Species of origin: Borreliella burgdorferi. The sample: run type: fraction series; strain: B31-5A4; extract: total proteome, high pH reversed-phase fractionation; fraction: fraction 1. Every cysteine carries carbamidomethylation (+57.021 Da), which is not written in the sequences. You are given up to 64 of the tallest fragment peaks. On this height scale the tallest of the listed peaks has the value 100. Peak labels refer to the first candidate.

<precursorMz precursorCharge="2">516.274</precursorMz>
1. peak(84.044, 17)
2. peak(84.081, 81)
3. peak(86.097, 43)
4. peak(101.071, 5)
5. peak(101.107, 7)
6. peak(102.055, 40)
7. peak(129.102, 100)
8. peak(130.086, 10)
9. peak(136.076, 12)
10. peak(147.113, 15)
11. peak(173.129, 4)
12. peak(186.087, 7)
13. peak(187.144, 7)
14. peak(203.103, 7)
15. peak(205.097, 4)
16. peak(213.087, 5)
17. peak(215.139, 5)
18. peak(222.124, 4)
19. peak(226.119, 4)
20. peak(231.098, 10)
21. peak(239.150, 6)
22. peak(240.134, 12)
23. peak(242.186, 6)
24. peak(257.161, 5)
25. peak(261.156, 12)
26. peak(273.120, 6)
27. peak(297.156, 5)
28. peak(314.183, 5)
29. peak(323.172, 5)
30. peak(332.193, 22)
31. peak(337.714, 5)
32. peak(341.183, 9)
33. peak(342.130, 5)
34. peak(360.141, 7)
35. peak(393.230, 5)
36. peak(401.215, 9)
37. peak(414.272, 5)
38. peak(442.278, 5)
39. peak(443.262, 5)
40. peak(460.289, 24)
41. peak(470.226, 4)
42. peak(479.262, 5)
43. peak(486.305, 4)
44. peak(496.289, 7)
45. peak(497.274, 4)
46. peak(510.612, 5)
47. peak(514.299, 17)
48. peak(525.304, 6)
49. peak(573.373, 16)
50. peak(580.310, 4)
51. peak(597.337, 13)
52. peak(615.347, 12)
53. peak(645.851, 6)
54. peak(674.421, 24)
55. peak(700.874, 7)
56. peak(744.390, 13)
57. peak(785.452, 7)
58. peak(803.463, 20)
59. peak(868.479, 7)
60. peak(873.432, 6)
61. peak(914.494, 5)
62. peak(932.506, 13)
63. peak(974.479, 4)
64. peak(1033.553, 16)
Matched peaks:
y1 147.113
y3 332.193
y4 460.289
y8 932.506
y1-H2O 129.102
y1-NH3 130.086
y4-H2O 442.278
y4-NH3 443.262
y7-H2O++ 401.215
y8-H2O 914.494
a3 314.183
imm. E-H2O 84.044
imm. K-NH3 84.081
imm. L/I 86.097
imm. K 101.107
imm. E 102.055
Possible sequences:
  [+42.0106]-GIETEKNAK, probable, 95%
PTMs: acetylation on the N-terminus
Molecular formula: C43H74N12O17
Calculated monoisotopic mass: 1030.5295 Da
Matched intensity: 52%
Observed mass: 1030.533 Da